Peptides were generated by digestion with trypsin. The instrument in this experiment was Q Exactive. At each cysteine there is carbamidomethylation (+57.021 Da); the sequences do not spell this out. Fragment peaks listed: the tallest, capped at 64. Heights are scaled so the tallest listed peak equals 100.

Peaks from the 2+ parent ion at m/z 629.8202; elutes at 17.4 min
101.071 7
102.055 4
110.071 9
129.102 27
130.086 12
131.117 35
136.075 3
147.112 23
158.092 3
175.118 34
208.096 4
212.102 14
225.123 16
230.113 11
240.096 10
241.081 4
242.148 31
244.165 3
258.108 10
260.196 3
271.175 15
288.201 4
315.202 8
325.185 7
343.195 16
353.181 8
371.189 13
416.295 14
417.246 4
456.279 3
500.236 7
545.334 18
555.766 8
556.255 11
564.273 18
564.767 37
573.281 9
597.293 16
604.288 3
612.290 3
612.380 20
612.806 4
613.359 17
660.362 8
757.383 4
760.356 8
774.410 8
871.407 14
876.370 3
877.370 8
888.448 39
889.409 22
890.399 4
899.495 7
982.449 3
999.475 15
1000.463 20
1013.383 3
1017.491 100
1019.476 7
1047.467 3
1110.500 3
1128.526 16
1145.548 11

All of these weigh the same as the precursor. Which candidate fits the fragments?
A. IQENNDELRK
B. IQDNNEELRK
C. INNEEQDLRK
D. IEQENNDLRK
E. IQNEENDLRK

It is A, IQENNDELRK. Totals of matched b and y ions: 11 for A, 7 for B, 4 for C, 7 for D and 7 for E.

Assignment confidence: 99%
Interpreted peaks: {"1017.491": "y(8)", "888.448": "y(7)", "564.767": "y(9)-NH3++", "242.148": "b(2)", "129.102": "y(1)-H2O", "147.112": "y(1)", "1000.463": "y(8)-NH3", "564.273": "y(9)-H2O++", "545.334": "y(4)", "343.195": "a(3)", "1128.526": "y(9)-NH3", "225.123": "b(2)-NH3", "999.475": "y(8)-H2O", "416.295": "y(3)", "371.189": "b(3)", "130.086": "y(1)-NH3", "230.113": "QE-CO internal", "1145.548": "y(9)", "258.108": "QE internal", "240.096": "QE-H2O internal", "573.281": "y(9)++", "774.410": "y(6)", "353.181": "b(3)-H2O", "660.362": "y(5)", "101.071": "immonium Q", "102.055": "immonium E", "757.383": "y(6)-NH3"}